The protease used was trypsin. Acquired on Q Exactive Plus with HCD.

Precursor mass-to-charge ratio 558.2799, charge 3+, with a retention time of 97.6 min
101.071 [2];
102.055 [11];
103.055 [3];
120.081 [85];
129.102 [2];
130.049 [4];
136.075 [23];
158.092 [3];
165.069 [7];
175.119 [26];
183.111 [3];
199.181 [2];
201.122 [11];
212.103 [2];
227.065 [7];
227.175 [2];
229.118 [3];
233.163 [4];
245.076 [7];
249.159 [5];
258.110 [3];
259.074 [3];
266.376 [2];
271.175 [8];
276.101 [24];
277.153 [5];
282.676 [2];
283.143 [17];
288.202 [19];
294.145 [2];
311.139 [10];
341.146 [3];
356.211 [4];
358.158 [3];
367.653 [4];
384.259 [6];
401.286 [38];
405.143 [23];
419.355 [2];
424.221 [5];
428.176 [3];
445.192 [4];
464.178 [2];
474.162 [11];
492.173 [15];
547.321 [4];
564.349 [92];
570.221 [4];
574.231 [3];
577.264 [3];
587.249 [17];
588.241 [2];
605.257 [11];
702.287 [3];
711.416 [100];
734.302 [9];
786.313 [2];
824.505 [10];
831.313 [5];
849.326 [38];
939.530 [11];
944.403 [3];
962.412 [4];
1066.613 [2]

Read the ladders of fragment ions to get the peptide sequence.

The precursor m/z of 558.2799 at charge 3+ translates to a neutral mass of 1671.818 Da.

y ladder, starting at 19.018 for water plus a proton, read from the C-terminus:
y1 175.119: +156.101 = R
y2 288.202: +113.083 = L/I
y3 401.286: +113.084 = L/I
y4 564.349: +163.063 = Y
y5 711.416: +147.067 = F
y6 824.505: +113.089 = L/I
y7 939.530: +115.025 = D
Delta (MH+ - last y): 733.30 = a gap, left open

We read the b series from the N-terminus, starting from a proton (1.007):
b2 276.101: +275.094 = a gap that fits M(+15.99) + Q (order open)
b3 405.143: +129.042 = E
b4 492.173: +87.030 = S
b5 605.257: +113.084 = L/I
b6 734.302: +129.045 = E
b7 849.326: +115.024 = D
b8 962.412: +113.086 = L/I

Putting the steps together: <275.094>ESLEDLFYLLR. This is not a full sequence. I and L are not distinguished.

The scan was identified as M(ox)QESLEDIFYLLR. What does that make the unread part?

Gap 275.094 -> M(ox)Q (275.094)
Whole peptide: calculated 1671.818 Da, measured 1671.818.

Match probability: 99%
Fragment matches:
| m/z | ion |
|---|---|
| 101.071 | immonium Q |
| 102.055 | immonium E |
| 120.081 | immonium F |
| 136.075 | immonium Y |
| 158.092 | y(1)-NH3 |
| 175.119 | y(1) |
| 183.111 | internal-SL-H2O |
| 199.181 | internal-LL-CO |
| 201.122 | internal-SL |
| 212.103 | b(2)-CH4SO |
| 227.065 | internal-ED-H2O |
| 227.175 | internal-LL |
| 229.118 | internal-DI |
| 245.076 | internal-ED |
| 249.159 | internal-YL-CO |
| 259.074 | b(2)-NH3 |
| 271.175 | y(2)-NH3 |
| 276.101 | b(2) |
| 277.153 | internal-YL |
| 282.676 | y(4)^2 |
| 283.143 | internal-FY-CO |
| 288.202 | y(2) |
| 311.139 | internal-FY |
| 341.146 | b(3)-CH4SO |
| 356.211 | y(5)^2 |
| 358.158 | internal-LED |
| 384.259 | y(3)-NH3 |
| 401.286 | y(3) |
| 405.143 | b(3) |
| 424.221 | internal-IFY |
| 428.176 | b(4)-CH4SO |
| 445.192 | internal-SLED |
| 464.178 | a(4) |
| 474.162 | b(4)-H2O |
| 492.173 | b(4) |
| 547.321 | y(4)-NH3 |
| 564.349 | y(4) |
| 577.264 | a(5) |
| 587.249 | b(5)-H2O |
| 605.257 | b(5) |
| 711.416 | y(5) |
| 734.302 | b(6) |
| 824.505 | y(6) |
| 831.313 | b(7)-H2O |
| 849.326 | b(7) |
| 939.530 | y(7) |
| 944.403 | b(8)-H2O |
| 962.412 | b(8) |